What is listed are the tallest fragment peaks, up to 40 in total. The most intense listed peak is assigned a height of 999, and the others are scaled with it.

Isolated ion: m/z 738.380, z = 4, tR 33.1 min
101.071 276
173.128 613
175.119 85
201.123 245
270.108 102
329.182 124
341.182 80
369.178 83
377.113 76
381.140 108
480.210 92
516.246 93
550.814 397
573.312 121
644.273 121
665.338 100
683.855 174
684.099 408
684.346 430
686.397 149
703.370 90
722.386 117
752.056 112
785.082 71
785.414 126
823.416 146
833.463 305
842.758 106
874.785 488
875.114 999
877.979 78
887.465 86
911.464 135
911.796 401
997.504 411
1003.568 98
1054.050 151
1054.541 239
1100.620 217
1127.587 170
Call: TVQPGDVFIGYKSDSFHANGWSLIRR
P(correct): 90%
Molecular formula: C134H200N38O38; Calculated mass: 2949.4886 Da; Share of listed intensity explained: 55%; Backbone bonds with an ion: 10 of 25; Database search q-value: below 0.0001; Protein's organism: Akkermansia muciniphila; Residues whose order the peaks leave open: T1-V2, P4-D6, G10-Y11, S13-D14, S15-R25
Fragment assignments:
101.071 276 Q immonium
173.128 613 a2
175.119 85 y1
201.123 245 b2
270.108 102 internal PGD
329.182 124 b3
341.182 80 ?
369.178 83 internal PGDV
377.113 76 ?
381.140 108 ?
480.210 92 ?
516.246 93 internal PGDVF
550.814 397 ?
573.312 121 ?
644.273 121 ?
665.338 100 y17^3
683.855 174 ?
684.099 408 ?
684.346 430 ?
686.397 149 ?
703.370 90 ?
722.386 117 y12^2
752.056 112 y19^3
785.082 71 y20^3
785.414 126 y20^3 13C
823.416 146 y14^2
833.463 305 ?
842.758 106 ?
874.785 488 y23^3
875.114 999 y23^3 13C
877.979 78 ?
887.465 86 y15^2
911.464 135 ?
911.796 401 ?
997.504 411 y17^2
1003.568 98 ?
1054.050 151 y18^2
1054.541 239 ?
1100.620 217 ?
1127.587 170 y19^2
Likely interfering peptide: ASCDPGLFLQAAQR (2+, m/z 738.86): b4 377.113, y5 573.312, b7 644.273, y6 686.397, y7 833.463, y9 1003.568, y10 1100.620

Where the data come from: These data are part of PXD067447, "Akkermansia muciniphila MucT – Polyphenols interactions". Organism: Akkermansia muciniphila ATCC BAA-835. Recorded for this sample: strain: MucT (ATCC BAA-835); material: cells; medium: basal medium; treatment: vehicle control; time: 12 h. Protease for the digest: trypsin. Peptides were fragmented with HCD and the spectra were recorded on Orbitrap Exploris 480.